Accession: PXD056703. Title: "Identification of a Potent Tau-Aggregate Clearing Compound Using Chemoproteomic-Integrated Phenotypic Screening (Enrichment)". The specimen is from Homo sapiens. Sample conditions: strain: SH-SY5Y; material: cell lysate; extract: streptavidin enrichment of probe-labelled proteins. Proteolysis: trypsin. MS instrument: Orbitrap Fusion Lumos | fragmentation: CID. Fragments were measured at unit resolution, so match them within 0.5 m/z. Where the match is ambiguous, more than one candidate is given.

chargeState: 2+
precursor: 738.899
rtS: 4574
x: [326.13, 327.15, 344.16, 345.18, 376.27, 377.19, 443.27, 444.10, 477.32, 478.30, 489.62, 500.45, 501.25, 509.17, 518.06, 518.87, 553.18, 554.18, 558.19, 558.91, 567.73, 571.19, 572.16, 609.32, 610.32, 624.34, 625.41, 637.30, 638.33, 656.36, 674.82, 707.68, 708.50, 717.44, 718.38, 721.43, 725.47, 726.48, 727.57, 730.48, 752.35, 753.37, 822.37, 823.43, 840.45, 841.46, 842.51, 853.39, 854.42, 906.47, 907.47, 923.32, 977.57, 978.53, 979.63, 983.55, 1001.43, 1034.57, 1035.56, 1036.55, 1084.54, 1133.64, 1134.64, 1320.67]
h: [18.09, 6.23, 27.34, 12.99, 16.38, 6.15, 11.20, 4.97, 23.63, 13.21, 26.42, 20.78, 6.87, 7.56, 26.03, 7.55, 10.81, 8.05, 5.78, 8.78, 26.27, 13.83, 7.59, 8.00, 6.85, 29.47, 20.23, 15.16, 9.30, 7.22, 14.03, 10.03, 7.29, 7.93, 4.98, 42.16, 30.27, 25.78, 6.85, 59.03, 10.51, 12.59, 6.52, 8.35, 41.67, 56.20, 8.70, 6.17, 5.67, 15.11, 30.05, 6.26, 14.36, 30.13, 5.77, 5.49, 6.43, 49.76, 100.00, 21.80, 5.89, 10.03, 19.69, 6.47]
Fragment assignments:
376.27 → y1 +K[TMT6plex]
725.47 → y4 +HVI
840.45 → y5 +D
637.30 → b6
752.35 → b7 +D
823.43 → y5-NH3
1084.54 → b10-NH3
609.32 → a6
Peptide: EVSSSFDHVIK[TMT6plex], confident
Calculated mass: 1475.7823 Da
Matched intensity: 12%
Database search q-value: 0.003
From protein: Mitochondrial carrier homolog 2 (MTCH2, Q9Y6C9)
Protein positions: 112-122
Protein's organism: Homo sapiens